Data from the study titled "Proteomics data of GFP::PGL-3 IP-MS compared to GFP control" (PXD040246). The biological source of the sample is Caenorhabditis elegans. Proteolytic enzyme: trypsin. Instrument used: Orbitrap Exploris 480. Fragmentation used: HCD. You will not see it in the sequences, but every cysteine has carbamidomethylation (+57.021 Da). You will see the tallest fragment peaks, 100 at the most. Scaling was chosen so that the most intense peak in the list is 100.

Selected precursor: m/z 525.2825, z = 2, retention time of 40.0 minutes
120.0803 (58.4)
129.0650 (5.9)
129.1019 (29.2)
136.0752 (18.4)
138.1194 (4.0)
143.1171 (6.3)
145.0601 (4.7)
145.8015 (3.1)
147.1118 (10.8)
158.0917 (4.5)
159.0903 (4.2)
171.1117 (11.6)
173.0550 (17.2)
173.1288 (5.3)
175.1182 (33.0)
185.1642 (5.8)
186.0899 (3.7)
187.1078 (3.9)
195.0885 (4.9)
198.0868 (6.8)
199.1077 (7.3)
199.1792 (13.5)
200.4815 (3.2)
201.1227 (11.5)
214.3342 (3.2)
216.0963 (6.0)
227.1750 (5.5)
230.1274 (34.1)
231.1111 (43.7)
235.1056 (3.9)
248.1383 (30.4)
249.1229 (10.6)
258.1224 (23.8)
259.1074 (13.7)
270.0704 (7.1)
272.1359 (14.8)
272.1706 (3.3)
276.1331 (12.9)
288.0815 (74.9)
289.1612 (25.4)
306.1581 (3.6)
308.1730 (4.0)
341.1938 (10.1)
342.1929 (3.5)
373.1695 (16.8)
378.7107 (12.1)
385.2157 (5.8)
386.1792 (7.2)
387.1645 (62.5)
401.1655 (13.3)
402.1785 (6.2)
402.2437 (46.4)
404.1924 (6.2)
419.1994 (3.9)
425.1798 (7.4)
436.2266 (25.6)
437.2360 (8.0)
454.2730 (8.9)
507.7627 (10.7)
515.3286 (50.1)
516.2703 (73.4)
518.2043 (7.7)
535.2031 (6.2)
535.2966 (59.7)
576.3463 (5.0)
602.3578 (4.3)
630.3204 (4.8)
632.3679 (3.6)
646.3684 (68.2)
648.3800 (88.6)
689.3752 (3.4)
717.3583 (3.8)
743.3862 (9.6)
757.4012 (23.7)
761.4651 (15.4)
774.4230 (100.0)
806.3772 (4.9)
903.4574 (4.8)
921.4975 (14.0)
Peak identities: 120.0803 is immonium F | 158.0917 is y1-NH3 | 175.1182 is y1 | 199.1792 is internal LL-CO | 227.1750 is internal LL | 248.1383 is a2 | 258.1224 is b2-H2O | 259.1074 is b2-NH3 | 272.1359 is y2-NH3 | 276.1331 is b2 | 289.1612 is y2 | 385.2157 is y3-NH3 | 386.1792 is b3-H2O | 387.1645 is b3-NH3 | 402.2437 is y3 | 404.1924 is b3 | 515.3286 is y4 | 516.2703 is precursor-H2O++ | 518.2043 is b4-NH3 | 646.3684 is y5 | 743.3862 is b6-H2O | 757.4012 is y6-NH3 | 774.4230 is y6 | 921.4975 is y7
Rank 1: QFQMLLNR
Estimated probability: 99%
Modified residues: none; Bond coverage: 7 of 7; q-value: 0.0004; Taxon: Caenorhabditis elegans; Neutral mass: 1048.550 Da; Order not fixed by the main ion series: none